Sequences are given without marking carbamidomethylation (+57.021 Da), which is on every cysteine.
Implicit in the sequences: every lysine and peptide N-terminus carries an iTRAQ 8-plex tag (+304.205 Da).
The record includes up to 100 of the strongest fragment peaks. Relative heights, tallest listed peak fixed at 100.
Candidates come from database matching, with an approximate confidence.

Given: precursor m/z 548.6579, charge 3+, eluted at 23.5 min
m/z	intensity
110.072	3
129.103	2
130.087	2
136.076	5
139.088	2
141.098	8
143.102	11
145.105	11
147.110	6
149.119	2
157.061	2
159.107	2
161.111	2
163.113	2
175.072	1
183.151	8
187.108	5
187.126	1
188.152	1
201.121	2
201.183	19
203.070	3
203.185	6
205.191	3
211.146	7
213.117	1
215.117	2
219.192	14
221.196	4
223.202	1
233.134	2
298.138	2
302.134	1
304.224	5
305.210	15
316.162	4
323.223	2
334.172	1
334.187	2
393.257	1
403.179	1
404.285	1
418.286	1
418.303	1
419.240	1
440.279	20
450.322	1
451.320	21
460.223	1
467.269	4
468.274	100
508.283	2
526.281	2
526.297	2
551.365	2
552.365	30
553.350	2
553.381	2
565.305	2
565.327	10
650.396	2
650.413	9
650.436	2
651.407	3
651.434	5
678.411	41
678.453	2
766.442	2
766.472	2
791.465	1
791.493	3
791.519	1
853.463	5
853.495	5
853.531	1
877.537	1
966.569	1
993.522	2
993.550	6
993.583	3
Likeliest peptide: YPLISDVTK
Probability: 99%
Calculated mass: 1642.9755 Da
Error: -14.4 ppm
Bonds covered: 7 of 8
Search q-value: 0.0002
Precursor neutral mass: 1642.952 Da
Stretches of unproven order: S5-D6
Marked peaks: b1+ = 468.274, b3+ = 678.411, y2+ = 552.365, y1+ = 451.320, a1+ = 440.279, intact tag = 305.210, b2+ = 565.327, a3+ = 650.413, int. PL-CO = 183.151, int. PL = 211.146, b6+ = 993.550, y3+ = 651.434, Imm-Y = 136.076, y5+ = 853.495, b4+ = 791.493, int. IS = 201.121, y6+ = 966.569, int. SDV = 302.134, int. SDVT = 403.179

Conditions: This sample is of Arachis hypogaea origin. The enzyme used for digestion was trypsin. Spectra from TripleTOF 5600.